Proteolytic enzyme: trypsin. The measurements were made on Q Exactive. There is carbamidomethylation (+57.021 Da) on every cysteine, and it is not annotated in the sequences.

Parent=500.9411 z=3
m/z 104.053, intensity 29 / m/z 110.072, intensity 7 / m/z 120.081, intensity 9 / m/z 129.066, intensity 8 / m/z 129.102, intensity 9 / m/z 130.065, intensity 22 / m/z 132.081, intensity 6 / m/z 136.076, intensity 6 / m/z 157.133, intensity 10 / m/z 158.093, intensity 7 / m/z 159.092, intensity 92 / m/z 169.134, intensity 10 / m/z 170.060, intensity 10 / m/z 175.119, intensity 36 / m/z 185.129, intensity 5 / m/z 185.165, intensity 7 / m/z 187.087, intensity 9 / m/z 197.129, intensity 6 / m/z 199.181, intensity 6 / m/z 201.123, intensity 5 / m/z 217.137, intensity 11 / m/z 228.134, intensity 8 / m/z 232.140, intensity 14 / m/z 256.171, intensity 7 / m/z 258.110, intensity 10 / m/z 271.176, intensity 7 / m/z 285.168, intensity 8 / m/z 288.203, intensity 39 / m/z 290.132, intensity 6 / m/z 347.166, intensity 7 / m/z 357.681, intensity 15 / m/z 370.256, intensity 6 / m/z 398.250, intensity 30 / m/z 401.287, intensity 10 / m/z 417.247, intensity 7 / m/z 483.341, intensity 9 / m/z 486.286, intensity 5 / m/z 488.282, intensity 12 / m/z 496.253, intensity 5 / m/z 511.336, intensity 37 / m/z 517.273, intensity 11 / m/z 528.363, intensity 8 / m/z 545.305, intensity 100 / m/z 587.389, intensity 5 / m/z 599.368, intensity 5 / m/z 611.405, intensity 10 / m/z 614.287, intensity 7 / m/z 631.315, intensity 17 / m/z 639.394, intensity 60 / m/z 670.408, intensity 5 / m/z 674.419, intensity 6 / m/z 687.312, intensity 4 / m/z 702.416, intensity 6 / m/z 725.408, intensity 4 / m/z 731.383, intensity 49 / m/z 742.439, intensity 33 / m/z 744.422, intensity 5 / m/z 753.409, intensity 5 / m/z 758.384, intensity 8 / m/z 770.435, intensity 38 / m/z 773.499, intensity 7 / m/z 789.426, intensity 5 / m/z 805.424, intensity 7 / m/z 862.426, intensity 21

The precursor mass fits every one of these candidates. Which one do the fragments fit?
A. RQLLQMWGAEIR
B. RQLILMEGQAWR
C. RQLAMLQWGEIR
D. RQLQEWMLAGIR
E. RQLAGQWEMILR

Answer: A

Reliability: 99%
Peak annotations: 104.053 imm. M, 129.066 int GA, 158.093 y1-NH3, 159.092 imm. W, 175.119 y1, 256.171 b4^2, 258.110 int GAE, 271.176 y2-NH3, 285.168 b2, 288.203 y2, 357.681 y6-NH3^2, 370.256 a3, 398.250 b3, 417.247 y3, 483.341 a4, 488.282 y4, 511.336 b4, 545.305 y5, 639.394 b5, 731.383 y6, 742.439 a6, 753.409 b6-NH3, 770.435 b6, 862.426 y7